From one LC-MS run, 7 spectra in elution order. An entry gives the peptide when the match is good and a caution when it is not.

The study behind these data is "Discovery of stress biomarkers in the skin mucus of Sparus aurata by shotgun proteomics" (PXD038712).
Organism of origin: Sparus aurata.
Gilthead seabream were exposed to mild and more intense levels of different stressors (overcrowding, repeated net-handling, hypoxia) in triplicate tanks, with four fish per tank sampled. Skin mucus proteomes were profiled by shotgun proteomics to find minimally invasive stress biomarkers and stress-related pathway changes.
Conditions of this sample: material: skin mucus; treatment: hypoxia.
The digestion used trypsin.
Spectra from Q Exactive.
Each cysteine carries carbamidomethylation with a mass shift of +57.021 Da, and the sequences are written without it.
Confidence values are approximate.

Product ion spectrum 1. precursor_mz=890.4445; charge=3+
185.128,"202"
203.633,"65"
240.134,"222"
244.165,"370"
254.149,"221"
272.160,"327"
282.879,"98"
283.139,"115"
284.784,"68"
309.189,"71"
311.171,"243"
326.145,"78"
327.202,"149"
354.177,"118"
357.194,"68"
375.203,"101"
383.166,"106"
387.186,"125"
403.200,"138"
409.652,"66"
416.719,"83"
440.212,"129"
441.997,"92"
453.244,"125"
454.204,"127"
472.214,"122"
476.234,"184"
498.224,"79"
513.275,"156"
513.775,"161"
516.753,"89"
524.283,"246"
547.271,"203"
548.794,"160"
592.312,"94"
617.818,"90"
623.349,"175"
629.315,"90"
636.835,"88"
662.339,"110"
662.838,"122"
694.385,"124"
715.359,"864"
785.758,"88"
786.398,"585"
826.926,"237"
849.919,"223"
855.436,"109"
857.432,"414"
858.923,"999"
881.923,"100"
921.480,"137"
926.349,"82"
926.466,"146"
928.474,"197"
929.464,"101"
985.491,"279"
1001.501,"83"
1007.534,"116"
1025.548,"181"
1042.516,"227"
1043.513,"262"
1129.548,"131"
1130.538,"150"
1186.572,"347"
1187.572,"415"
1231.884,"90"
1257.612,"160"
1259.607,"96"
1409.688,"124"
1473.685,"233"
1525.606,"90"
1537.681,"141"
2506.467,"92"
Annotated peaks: 715.36 -> y(6); 1186.57 -> y(10); 1257.61 -> y(11) +A; 629.32 -> y(11)(2+); 185.13 -> b(2) +IA; 272.16 -> b(3) +S; 387.19 -> y(3)-H2O; 254.15 -> b(3)-H2O; 244.17 -> a(3); 311.17 -> internal NVP; 440.21 -> internal NVPE; 1187.57 -> y(10)+i
Peptide: IASPKVCGYVHAEAKDLDNVPEEK (0.60) or another sequence or form (0.40)

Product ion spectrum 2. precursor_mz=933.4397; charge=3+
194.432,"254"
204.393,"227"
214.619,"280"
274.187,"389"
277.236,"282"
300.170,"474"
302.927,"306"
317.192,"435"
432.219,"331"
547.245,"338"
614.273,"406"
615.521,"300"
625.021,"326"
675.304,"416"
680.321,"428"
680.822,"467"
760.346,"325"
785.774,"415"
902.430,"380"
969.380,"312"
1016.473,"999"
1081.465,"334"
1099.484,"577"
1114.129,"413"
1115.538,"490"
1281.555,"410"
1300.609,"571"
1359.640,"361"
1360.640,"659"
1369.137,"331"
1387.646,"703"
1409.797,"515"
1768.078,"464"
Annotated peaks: 317.19 -> y(3) +AAR; 432.22 -> y(4) +D; 547.25 -> y(5) +D; 675.30 -> y(6) +Q; 902.43 -> y(8) +QV; 1016.47 -> y(9) +N; 1115.54 -> y(10) +V; 1300.61 -> y(12) +GQ; 1387.65 -> y(13) +S; 1099.48 -> b(9); 614.27 -> b(10)(2+) +Q; 300.17 -> y(3)-NH3; 1081.47 -> b(9)-H2O; 1281.56 -> b(11)-NH3
Peptide: QHNTFENDIQALSGQVNQVQDDAAR (0.90)
PTMs: none | From protein: Spectrin beta chain (SPTBN2, A0A671YL46) | Protein positions: 1847-1871 | Organism: Sparus aurata

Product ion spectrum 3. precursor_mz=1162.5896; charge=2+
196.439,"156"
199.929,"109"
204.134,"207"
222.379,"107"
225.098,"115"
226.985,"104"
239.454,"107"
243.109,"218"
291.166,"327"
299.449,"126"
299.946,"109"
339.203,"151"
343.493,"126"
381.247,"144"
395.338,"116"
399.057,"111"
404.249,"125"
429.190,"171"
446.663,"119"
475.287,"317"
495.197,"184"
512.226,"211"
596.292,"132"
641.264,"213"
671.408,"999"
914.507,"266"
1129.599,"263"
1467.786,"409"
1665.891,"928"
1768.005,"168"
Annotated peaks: 204.13 -> y(2) +GK; 291.17 -> y(3) +S; 404.25 -> y(4) +L; 475.29 -> y(5) +A; 671.41 -> y(7) +PV; 914.51 -> y(9) +GW; 1129.60 -> y(11) +SQ; 1467.79 -> y(14) +PIQ; 1665.89 -> y(16) +PT; 243.11 -> b(2) +QN; 429.19 -> b(3) +W; 225.10 -> b(2)-H2O; 512.23 -> b(4)-H2O; 641.26 -> b(5)-H2O; 339.20 -> internal PIQ; 381.25 -> internal PVAL
Peptide: QNWTEPTPIQSQGWPVALSGK (0.99)
PTMs: none | From protein: RNA helicase (DDX5, A0A671YHL3) | Protein positions: 159-179 | Organism: Sparus aurata

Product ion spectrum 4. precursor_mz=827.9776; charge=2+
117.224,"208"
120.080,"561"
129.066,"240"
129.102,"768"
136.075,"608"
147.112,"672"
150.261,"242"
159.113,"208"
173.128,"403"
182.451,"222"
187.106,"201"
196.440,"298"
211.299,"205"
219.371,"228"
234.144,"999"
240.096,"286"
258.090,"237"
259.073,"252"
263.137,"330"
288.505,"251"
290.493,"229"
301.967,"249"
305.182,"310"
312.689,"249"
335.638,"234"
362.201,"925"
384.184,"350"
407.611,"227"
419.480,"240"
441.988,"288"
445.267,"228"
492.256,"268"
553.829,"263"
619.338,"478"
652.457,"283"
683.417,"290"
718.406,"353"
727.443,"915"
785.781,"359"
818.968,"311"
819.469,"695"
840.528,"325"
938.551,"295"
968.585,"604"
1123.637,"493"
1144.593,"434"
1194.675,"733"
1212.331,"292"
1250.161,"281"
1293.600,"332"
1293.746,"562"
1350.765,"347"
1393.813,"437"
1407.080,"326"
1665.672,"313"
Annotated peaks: 147.11 -> y(1) +K; 234.14 -> y(2) +S; 305.18 -> y(3) +A; 362.20 -> y(4) +G; 619.34 -> y(7) +SAV; 718.41 -> y(8) +V; 1123.64 -> b(11); 1194.68 -> b(12) +A; 1293.75 -> b(13) +V; 1350.77 -> b(14) +G; 129.10 -> y(1)-H2O; 818.97 -> prec-H2O(2+)
Peptide: TGPGLRELIVSAVGASK (0.99)
PTMs: none | From protein: H15 domain-containing protein (LOC115593594, A0A671TSE9) | Protein positions: 28-44 | Organism: Sparus aurata

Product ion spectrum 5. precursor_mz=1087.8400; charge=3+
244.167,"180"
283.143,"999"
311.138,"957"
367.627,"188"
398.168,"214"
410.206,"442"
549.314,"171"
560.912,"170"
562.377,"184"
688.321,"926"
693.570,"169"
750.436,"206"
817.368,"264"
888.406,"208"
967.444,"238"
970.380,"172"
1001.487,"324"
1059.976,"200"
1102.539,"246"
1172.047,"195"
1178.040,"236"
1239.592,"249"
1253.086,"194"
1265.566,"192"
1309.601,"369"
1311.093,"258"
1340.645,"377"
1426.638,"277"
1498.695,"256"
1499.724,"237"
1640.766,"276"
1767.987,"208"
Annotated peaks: 688.32 -> y(6); 817.37 -> y(7) +E; 888.41 -> y(8) +A; 1001.49 -> y(9) +L; 1102.54 -> y(10) +T; 1239.59 -> y(11) +H; 1340.65 -> y(12) +T; 1498.70 -> y(14) +SA; 1640.77 -> y(16) +AA; 1059.98 -> y(20)(2+); 1309.60 -> y(25)(2+); 1426.64 -> y(27)(2+) +AY; 311.14 -> b(2) +YF; 410.21 -> b(3) +V; 283.14 -> a(2)
Peptide: YFVAYDGDLVADYEAASATHTLAEPEEASR (0.90)
PTMs: none | From protein: DNA ligase (LIG3, A0A671V693) | Protein positions: 943-972 | Organism: Sparus aurata

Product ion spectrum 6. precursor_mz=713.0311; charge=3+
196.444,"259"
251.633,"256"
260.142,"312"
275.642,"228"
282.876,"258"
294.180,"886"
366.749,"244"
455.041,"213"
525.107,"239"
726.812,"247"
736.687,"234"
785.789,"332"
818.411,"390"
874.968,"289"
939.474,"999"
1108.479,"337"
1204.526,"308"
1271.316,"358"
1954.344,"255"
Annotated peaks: 294.18 -> y(2) +FK; 818.41 -> y(14)(2+); 939.47 -> y(16)(2+) +LE; 260.14 -> b(2) +MK
Peptide: MKLEGELRNMQGLVEDFK (0.60) or another sequence or form (0.40)

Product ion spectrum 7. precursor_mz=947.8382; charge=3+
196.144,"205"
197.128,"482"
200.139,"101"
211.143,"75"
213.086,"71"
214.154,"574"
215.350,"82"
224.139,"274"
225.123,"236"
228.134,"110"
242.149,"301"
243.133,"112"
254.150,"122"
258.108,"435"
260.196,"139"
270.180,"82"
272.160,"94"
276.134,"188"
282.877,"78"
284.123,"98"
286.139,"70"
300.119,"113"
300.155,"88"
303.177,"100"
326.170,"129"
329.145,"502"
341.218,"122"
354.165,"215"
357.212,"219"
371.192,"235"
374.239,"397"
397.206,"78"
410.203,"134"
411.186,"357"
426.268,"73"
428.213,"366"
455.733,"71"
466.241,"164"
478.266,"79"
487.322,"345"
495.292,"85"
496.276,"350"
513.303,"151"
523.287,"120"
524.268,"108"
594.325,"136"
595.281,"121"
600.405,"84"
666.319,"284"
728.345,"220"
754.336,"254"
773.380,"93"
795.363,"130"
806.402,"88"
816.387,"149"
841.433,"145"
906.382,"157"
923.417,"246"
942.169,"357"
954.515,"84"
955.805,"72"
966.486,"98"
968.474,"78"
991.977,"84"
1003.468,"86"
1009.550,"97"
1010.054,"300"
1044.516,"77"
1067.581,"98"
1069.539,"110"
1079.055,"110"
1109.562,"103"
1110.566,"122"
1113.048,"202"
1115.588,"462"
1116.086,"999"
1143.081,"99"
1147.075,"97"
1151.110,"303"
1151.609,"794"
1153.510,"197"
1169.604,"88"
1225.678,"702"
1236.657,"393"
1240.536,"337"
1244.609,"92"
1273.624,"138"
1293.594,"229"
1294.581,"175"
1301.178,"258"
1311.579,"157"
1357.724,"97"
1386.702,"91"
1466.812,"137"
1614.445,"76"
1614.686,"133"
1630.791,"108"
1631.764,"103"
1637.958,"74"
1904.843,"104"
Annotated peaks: 260.20 -> y(2) +LK; 374.24 -> y(3) +N; 487.32 -> y(4) +I; 600.41 -> y(5) +I; 1009.55 -> y(17)(2+); 1115.59 -> y(19)(2+) +PD; 1151.11 -> y(20)(2+) +A; 242.15 -> b(2) +QL; 371.19 -> b(3) +E; 428.21 -> b(4) +G; 357.21 -> y(3)-NH3; 224.14 -> b(2)-H2O; 225.12 -> b(2)-NH3; 354.17 -> b(3)-NH3; 410.20 -> b(4)-H2O; 411.19 -> b(4)-NH3; 523.29 -> b(5)-H2O; 524.27 -> b(5)-NH3; 594.33 -> b(6)-H2O; 806.40 -> b(8)-H2O; 991.98 -> b(18)-NH3(2+); 214.15 -> a(2); 284.12 -> internal APD; 300.12 -> internal PDS; 300.16 -> internal LEG; 329.15 -> internal EQA; 341.22 -> internal IIN; 397.21 -> internal IAPD; 1116.09 -> y(19)(2+)+i; 1151.61 -> y(20)(2+)+i
Peptide: QLEGIAPDSEQARFLQSELEIINLK (0.90)
PTMs: none | From protein: Desmoplakin (DSP, A0A671Y523) | Protein positions: 736-760 | Organism: Sparus aurata
Looks chimeric with: FQPGETLTEILDSTASTEQEAEYQR [z=3] - 276.13 -> b(2); 303.18 -> y(2); 466.24 -> y(3); 595.28 -> y(4); 666.32 -> y(5); 773.38 -> b(7); 795.36 -> y(6); 923.42 -> y(7); 1003.47 -> b(9); 1153.51 -> y(9); 1240.54 -> y(10); 1311.58 -> y(11); 1614.69 -> y(14)